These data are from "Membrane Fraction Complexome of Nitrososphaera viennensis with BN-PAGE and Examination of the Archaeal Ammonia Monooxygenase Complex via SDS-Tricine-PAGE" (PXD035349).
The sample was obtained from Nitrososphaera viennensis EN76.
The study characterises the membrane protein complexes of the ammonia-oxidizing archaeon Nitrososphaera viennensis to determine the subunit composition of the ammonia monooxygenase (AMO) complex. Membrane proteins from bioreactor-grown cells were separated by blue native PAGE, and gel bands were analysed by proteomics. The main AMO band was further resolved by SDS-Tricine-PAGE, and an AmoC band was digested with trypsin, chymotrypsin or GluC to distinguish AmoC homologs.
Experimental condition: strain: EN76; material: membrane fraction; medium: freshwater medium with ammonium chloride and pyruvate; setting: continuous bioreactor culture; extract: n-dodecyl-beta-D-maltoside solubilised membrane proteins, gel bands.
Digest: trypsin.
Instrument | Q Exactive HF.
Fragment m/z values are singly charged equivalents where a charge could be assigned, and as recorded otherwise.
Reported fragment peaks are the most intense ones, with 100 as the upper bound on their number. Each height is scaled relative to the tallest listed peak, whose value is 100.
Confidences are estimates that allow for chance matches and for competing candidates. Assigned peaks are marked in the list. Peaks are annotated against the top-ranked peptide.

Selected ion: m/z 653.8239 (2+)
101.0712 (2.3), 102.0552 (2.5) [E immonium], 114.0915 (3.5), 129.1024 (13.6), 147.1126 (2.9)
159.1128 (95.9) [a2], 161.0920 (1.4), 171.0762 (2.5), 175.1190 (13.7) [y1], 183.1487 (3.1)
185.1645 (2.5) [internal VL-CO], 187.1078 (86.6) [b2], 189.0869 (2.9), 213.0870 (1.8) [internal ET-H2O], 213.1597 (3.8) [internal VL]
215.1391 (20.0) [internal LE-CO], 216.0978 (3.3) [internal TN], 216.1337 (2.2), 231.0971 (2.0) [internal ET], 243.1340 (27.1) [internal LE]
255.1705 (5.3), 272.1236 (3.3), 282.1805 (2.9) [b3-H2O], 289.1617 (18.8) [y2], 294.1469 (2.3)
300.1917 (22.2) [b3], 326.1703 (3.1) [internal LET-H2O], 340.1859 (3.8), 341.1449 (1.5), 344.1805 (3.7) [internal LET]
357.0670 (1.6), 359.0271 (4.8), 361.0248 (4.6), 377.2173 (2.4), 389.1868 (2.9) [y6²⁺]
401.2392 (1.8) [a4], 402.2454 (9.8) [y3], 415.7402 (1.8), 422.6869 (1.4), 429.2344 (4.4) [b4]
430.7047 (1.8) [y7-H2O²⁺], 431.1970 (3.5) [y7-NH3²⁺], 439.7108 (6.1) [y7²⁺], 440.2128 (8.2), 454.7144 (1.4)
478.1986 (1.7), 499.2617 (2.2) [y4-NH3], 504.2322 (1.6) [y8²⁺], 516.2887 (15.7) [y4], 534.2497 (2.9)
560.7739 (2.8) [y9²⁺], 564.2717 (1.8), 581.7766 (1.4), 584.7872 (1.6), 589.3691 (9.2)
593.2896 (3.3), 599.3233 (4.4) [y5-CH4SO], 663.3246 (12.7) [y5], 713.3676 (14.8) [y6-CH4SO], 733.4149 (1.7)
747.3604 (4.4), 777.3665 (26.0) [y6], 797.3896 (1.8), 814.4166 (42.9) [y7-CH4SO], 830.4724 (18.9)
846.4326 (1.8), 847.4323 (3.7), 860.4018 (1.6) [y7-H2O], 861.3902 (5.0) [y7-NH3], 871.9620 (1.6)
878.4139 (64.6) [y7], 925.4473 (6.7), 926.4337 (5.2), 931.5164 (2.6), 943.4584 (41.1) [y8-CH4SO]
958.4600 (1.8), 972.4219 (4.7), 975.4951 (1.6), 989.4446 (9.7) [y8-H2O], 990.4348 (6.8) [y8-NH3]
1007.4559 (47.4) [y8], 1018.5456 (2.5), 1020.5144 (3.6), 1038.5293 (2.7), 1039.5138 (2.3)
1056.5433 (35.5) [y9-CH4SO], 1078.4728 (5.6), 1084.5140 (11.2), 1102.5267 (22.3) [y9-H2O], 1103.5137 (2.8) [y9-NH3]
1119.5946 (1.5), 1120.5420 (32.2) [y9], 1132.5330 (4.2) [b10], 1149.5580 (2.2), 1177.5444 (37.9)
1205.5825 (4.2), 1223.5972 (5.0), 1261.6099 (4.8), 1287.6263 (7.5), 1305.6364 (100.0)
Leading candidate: SVLETNM[+15.9949]NLNR
Match probability: 0.99
PTMs: oxidation on M7
Monoisotopic mass: 1305.6347 Da
Mass error: -1.1 ppm
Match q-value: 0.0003
From protein: histidine kinase (NVIE_026350, A0A060HK76)
Location: 371-381
Order taken from the database: S1-V2